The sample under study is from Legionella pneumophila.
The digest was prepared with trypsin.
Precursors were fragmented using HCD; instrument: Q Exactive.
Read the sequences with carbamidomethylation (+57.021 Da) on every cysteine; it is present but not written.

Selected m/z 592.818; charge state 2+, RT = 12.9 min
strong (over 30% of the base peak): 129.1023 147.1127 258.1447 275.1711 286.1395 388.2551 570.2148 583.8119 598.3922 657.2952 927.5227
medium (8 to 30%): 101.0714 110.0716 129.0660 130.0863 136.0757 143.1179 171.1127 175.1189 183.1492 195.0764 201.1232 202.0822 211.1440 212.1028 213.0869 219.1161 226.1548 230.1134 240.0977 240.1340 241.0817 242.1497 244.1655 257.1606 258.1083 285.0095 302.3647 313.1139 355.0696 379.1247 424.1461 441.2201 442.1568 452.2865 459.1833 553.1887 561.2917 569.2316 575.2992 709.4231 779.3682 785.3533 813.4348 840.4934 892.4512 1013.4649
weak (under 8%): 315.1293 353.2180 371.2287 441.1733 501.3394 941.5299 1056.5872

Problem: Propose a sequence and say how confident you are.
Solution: QESNQPILQK
Match confidence: firm, 99%
Lower-ranked matches: none found

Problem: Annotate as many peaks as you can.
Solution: 598.3922 is y(5), 129.1023 is y(1)-18, 583.8119 is prec-18^2, 147.1127 is y(1), 388.2551 is y(3), 258.1447 is y(2)-17, 927.5227 is y(8), 570.2148 is b(5)-17, 275.1711 is y(2), 569.2316 is b(5)-18, 130.0863 is y(1)-17, 101.0714 is a(1), 230.1134 is a(2), 779.3682 is b(7)-18, 257.1606 is y(2)-18, 241.0817 is b(2)-17, 258.1083 is b(2), 242.1497 is int(LQ), 442.1568 is b(4)-17, 240.0977 is b(2)-18, 202.0822 is int(SN), 892.4512 is b(8)-18, 709.4231 is y(6)-17, 459.1833 is b(4), 452.2865 is int(QPIL), 183.1492 is int(PI-28), 840.4934 is y(7), 211.1440 is int(PI), 501.3394 is y(4), 441.1733 is b(4)-18, 371.2287 is y(3)-17

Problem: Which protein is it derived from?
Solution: DUF2845 domain-containing protein (I8Y58_001026, A0AAN5KQB3), residues 57 to 66 (other genes whose proteins hold it: 4).

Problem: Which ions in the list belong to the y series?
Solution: y1, y2, y3, y4, y5, y7 and y8.

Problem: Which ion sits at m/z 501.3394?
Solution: The identity of the m/z 501.3394 peak is y(4): the last 4 residues (ILQK), charge 1+.

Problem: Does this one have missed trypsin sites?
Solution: None present.